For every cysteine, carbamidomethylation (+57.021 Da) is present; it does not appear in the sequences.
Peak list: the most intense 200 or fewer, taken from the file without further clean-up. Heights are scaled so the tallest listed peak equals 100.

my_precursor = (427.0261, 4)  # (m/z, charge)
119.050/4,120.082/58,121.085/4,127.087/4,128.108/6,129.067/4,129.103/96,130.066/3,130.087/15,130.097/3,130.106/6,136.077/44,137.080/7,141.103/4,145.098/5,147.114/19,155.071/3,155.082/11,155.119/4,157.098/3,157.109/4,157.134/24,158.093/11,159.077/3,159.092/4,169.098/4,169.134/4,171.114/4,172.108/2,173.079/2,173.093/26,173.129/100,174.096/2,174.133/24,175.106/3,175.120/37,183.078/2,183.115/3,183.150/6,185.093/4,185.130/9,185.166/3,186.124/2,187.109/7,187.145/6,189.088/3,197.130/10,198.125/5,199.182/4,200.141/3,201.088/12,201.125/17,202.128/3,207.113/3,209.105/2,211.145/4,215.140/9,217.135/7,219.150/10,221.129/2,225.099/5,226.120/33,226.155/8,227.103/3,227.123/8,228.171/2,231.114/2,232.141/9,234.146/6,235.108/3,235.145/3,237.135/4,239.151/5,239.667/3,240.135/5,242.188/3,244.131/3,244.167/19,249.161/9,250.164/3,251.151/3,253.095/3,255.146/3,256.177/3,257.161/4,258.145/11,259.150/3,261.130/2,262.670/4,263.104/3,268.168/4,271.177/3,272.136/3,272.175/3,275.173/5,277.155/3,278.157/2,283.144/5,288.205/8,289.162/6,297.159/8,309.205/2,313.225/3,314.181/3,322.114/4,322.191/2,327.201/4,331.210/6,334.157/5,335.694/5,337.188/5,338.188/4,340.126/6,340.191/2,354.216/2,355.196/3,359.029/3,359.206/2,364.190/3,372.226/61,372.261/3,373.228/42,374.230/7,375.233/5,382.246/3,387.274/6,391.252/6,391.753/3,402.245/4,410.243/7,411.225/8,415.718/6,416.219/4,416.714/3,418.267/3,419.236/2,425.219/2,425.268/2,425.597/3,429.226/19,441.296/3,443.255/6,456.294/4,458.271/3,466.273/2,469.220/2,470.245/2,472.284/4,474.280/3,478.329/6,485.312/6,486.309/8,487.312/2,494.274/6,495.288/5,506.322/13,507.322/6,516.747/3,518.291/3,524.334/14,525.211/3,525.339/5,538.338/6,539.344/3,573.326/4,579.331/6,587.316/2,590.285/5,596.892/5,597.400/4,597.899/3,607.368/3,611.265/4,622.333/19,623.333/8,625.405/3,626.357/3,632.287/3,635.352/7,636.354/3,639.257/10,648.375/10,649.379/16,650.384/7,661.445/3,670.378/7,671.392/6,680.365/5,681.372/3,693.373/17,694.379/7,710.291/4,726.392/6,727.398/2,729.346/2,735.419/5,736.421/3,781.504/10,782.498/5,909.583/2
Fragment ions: 147.114 y1, 244.167 y2, 372.261 y3, 781.504 y7, 391.252 y7²⁺, 909.583 y8, 596.892 y11²⁺, 201.088 b2, 129.103 y1-H2O, 130.087 y1-NH3, 226.155 y2-H2O, 183.078 b2-H2O, 173.093 a2, 244.131 a3, 174.096 a2 13C, 391.753 y7²⁺ 13C
Suggested sequence: AEAIKALVKPQAIKPK (prob. 0.90)
PTMs: none
Theoretical neutral mass: 1704.0662 Da
Precursor error: +5.3 ppm
Explained intensity: 15%
Neutral mass: 1704.075 Da
Residues the ladder does not order: A1-E2, A3-K5, A6-V8, P10-I13

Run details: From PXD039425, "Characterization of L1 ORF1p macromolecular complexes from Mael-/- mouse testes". Derived from Mus musculus. The sample: strain: C57BL/6; material: testis extract; genotype: Mael knockout; time: 3 months of age; treatment: anti-ORF1p immunoprecipitation; rnase treatment: none. Digestion of the proteins employed trypsin. Acquired on Q Exactive with HCD.